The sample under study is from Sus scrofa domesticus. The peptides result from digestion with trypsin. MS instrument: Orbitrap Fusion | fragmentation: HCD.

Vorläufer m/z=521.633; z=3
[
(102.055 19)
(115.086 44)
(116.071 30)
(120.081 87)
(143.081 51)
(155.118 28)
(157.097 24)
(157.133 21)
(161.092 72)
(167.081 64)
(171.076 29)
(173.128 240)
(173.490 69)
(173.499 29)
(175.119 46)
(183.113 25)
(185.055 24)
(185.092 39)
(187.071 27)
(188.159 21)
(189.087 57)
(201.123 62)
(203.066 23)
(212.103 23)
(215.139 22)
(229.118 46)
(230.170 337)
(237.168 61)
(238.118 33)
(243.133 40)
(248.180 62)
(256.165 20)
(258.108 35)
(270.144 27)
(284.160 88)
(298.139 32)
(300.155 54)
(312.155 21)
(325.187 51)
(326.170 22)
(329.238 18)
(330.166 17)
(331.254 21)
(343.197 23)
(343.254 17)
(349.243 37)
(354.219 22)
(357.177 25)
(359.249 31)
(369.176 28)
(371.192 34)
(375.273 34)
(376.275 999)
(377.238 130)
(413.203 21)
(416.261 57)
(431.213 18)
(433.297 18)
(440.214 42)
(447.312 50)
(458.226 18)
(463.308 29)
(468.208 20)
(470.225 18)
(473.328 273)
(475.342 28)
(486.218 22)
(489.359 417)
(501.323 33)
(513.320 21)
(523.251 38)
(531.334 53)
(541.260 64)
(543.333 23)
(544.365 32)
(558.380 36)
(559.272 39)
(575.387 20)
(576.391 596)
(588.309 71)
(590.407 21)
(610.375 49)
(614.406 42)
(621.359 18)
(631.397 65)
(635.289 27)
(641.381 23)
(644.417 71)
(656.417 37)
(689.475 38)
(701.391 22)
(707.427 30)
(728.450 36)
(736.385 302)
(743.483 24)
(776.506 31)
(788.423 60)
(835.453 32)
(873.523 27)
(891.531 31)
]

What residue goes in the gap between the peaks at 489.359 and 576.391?
The peaks are 87.032 apart, matching serine (S) with residue mass 87.032.

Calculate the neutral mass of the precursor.
1561.877 Da, which is the difference m/z − 1.00728 multiplied by 3.

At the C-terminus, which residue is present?
Lysine, written K.

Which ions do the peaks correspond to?
y1	376.275
y2	489.359
y3	576.391
y4	689.475
y5	776.506
y6	891.531
b2	189.087
b4	431.213
b6	559.272
y1-NH3	359.249
y3-H2O	558.380
y6-H2O	873.523
b2-H2O	171.076
b3-H2O	284.160
b4-H2O	413.203
b5-H2O	470.225
b6-H2O	541.260
a2	161.092
int(EGA)	258.108
int(LEG)	300.155
int(SLE-H2O)	312.155
int(SLE)	330.166
int(GALD)	357.177
int(LEGA)	371.192
imm. E	102.055
intact tag	230.170

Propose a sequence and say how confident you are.
TSLEGALDSLSLK(+229.16) (confidence 0.99)